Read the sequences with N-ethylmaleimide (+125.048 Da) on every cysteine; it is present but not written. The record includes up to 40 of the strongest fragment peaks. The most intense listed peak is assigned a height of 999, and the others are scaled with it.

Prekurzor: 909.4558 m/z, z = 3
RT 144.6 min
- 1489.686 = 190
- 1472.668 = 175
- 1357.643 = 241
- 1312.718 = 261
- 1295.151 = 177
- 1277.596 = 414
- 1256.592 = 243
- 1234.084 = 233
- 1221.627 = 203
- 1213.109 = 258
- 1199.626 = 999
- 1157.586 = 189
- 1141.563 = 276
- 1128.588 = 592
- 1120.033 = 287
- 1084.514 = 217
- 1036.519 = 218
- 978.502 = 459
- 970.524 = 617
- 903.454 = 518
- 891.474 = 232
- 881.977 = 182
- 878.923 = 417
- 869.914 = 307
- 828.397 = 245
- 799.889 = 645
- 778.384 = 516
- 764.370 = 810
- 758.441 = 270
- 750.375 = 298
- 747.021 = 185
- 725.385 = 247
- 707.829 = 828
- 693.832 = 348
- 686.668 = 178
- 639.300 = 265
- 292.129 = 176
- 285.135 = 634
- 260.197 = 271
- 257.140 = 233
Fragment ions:
y_2	260.197
y_7	758.441
y_9	970.524
y_11	1128.588
y_12	1199.626
y_13	1312.718
y_14²⁺	725.385
y_17²⁺	881.977
y_20²⁺	1036.519
y_22²⁺	1157.586
y_23²⁺	1221.627
y_24²⁺	1295.151
b_2	285.135
b_11	1277.596
b_11²⁺	639.300
b_12²⁺	707.829
b_13²⁺	764.370
b_14²⁺	799.889
b_15²⁺	828.397
b_16²⁺	878.923
b_20²⁺	1084.514
b_21²⁺	1120.033
b_23²⁺	1234.084
y_23-NH3²⁺	1213.109
b_16-H2O²⁺	869.914
a_2	257.140
prec-H2O³⁺	903.454
Peptide matches:
  HFQELGHDVVDHLAGTPDAQAVEIK 0.99
Modified residues: none | Chemical formula: C120H184N34O39 | Theoretical neutral mass: 2725.3460 Da | From protein: Short stop, isoform H (shot, A1Z9J3) | Position in protein: 5851-5875

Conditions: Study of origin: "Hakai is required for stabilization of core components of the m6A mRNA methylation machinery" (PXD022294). This one is from Drosophila melanogaster. Conditions of this sample: strain: S2R+; material: cells; genotype: control knockdown (lacZ dsRNA). The peptides result from digestion with trypsin. Recorded with HCD fragmentation (instrument: Q Exactive Plus).